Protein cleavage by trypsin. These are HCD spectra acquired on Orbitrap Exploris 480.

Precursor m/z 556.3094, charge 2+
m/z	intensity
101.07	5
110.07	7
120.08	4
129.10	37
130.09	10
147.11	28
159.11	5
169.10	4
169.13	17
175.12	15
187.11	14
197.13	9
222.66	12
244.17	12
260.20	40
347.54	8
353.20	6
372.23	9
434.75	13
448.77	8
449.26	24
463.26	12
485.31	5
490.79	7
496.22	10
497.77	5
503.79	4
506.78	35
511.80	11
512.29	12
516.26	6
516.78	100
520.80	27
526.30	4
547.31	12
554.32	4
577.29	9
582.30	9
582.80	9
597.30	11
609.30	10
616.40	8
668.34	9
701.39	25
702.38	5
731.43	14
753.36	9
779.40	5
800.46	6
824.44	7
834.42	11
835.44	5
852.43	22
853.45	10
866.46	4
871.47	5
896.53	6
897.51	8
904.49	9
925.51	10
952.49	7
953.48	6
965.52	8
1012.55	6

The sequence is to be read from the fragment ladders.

The precursor has m/z 556.3094 and charge 2+, which gives a neutral mass of 1110.604 Da.

y fragments, read from the C-terminus, starting with one water and one proton (19.018):
y1 147.11: +128.09 = K
y2 260.20: +113.09 = L/I
y ion 616.40: +356.20 = a gap, not read here
y ion 731.43: +115.03 = D
y ion 925.51: +194.08 = tentatively G + H, order unknown
y ion 1012.55: +87.04 = S
From the final y ion to the whole peptide (MH+): 99.06 = V

For the b series, read from the N-terminus and start from a proton (1.007):
b2 187.11: +186.10 = tentatively S + V, order unknown
b ion 496.22: +309.11 = a gap, not read here
b ion 609.30: +113.08 = L/I
b ion 852.43: +243.13 = tentatively D + K, or R + S, order unknown
b ion 965.52: +113.09 = L/I
Step from the final b ion to the whole peptide (MH+ - H2O): 128.08 = K

So far the sequence reads VS[gap 194.08]DL[gap 243.13]LK, with masses in place of the unread parts. L is written for L/I.

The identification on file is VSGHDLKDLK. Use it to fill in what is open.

194.08: GH, 194.080 by calculation
243.13: KD, 243.122 by calculation
Its calculated mass is 1110.603 Da, and the precursor gives 1110.604.

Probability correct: 99%
Peaks accounted for: 110.07 immonium H | 129.10 y1-18 | 130.09 y1-17 | 147.11 y1 | 159.11 a2 | 169.10 b2-18 | 187.11 b2 | 260.20 y2 | 434.75 y7^2 | 463.26 y8^2 | 485.31 y4-18 | 496.22 b5 | 497.77 y9-18^2 | 506.78 y9^2 | 547.31 prec-18^2 | 609.30 b6 | 616.40 y5 | 731.43 y6 | 824.44 a8 | 834.42 b8-18 | 852.43 b8 | 925.51 y8 | 965.52 b9 | 1012.55 y9